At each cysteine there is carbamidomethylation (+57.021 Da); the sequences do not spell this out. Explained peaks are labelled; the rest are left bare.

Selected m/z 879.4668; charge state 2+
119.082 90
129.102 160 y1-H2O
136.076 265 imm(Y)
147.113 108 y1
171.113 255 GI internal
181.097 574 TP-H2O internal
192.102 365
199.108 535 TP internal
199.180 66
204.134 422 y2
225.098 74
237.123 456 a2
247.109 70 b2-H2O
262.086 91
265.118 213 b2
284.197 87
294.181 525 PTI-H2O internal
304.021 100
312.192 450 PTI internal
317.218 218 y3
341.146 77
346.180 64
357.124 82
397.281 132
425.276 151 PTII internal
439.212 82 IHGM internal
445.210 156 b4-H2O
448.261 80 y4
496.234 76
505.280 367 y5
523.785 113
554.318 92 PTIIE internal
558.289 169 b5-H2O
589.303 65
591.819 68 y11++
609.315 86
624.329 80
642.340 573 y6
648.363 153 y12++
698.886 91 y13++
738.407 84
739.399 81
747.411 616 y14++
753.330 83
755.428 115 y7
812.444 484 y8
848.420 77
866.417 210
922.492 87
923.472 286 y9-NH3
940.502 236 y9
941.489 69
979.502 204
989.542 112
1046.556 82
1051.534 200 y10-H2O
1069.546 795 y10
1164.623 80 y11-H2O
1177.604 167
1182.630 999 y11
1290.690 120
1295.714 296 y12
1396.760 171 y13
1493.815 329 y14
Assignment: YTPTIIEQGIHGMIGK
Confidence: 0.99
Formula: C79H128N20O23S | Calculated mass: 1756.9182 Da | Precursor mass error: +0.5 ppm | Intensity explained: 78% | Bonds covered: 14 of 15 | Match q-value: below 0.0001 | Neutral mass: 1756.919 Da | Residues the ladder does not order: Y1-T2

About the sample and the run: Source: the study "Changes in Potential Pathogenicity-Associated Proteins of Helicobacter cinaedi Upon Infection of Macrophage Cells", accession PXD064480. The sample was obtained from Helicobacter cinaedi CCUG 18818 = ATCC BAA-847. Recorded for this sample: strain: ATCC BAA-847. The protease here was trypsin. Mass spectrometer used: Q Exactive HF.